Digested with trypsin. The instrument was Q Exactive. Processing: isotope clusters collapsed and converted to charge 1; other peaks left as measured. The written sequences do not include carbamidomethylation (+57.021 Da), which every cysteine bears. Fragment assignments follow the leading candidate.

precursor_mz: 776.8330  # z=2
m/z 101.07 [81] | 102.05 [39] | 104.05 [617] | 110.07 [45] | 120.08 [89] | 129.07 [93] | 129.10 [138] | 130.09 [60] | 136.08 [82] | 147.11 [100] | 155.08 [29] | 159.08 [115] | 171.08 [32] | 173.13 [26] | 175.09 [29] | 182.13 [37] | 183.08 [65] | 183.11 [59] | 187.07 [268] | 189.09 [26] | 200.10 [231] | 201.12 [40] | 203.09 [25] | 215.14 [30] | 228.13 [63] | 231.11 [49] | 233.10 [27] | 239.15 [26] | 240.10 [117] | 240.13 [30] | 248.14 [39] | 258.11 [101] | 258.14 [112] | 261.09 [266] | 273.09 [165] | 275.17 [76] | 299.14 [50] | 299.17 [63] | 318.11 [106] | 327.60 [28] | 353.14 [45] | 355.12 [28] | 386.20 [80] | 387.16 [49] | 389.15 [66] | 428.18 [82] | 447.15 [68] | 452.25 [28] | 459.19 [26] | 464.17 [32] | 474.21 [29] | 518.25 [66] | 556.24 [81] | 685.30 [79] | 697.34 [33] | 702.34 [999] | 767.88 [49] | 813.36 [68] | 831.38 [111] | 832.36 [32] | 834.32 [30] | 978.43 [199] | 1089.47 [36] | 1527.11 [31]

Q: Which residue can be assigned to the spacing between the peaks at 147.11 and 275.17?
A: Delta = 128.06; match: glutamine (Q) (residue mass 128.06).

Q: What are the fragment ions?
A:
| m/z | ion |
|---|---|
| 101.07 | immonium Q |
| 102.05 | immonium E |
| 104.05 | immonium M |
| 120.08 | immonium F |
| 129.10 | y1-H2O |
| 130.09 | y1-NH3 |
| 147.11 | y1 |
| 159.08 | a2 |
| 175.09 | internal AM-CO |
| 187.07 | b2 |
| 203.09 | internal AM |
| 233.10 | internal ME-CO |
| 240.10 | internal EQ-H2O |
| 258.11 | internal EQ |
| 258.14 | y2-NH3 |
| 261.09 | internal ME |
| 275.17 | y2 |
| 318.11 | b3 |
| 386.20 | y3-H2O |
| 389.15 | internal MEQ |
| 428.18 | internal EPSN |
| 447.15 | b4 |
| 518.25 | y4 |
| 556.24 | internal PSNEQ |
| 685.30 | y6-NH3 |
| 702.34 | y6 |
| 813.36 | y7-H2O |
| 831.38 | y7 |
| 1089.47 | y9-NH3 |

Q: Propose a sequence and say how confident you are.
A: DAMEQFEPSNEQK (firm)